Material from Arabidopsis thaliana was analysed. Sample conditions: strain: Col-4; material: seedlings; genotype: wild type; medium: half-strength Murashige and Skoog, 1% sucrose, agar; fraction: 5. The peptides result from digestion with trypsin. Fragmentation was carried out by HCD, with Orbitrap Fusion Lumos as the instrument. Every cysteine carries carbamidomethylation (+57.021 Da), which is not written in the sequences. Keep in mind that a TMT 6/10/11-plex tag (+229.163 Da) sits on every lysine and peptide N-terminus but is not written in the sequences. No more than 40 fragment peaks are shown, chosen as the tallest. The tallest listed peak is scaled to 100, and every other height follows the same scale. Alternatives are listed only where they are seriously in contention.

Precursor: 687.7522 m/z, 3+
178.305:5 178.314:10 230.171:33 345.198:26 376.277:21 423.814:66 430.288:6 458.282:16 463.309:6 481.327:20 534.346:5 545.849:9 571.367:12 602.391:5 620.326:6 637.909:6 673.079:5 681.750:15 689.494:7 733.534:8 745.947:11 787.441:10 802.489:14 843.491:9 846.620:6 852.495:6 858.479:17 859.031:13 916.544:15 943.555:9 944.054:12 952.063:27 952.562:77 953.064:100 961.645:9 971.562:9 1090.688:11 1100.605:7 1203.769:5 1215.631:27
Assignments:
m/z 376.277: y1
m/z 733.534: y2
m/z 846.620: y3
m/z 423.814: y3²⁺
m/z 961.645: y4
m/z 481.327: y4²⁺
m/z 1090.688: y5
m/z 545.849: y5²⁺
m/z 1203.769: y6
m/z 602.391: y6²⁺
m/z 637.909: y7²⁺
m/z 745.947: y9²⁺
m/z 802.489: y10²⁺
m/z 859.031: y11²⁺
m/z 345.198: b1
m/z 458.282: b2
m/z 571.367: b3
m/z 787.441: b5
m/z 858.479: b6
m/z 971.562: b7
m/z 1100.605: b8
m/z 1215.631: b9
m/z 843.491: b11²⁺
m/z 430.288: a2
m/z 681.750: precursor-H2O³⁺
m/z 230.171: whole tag
Peptide candidates:
1. DILDTAIEDIKK 99%
PTMs: only the fixed ones
Share of listed intensity explained: 57%
Cleavages seen: 10 of 11
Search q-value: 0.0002
Neutral mass: 2060.235 Da
Order not shown by the fragments: D4-T5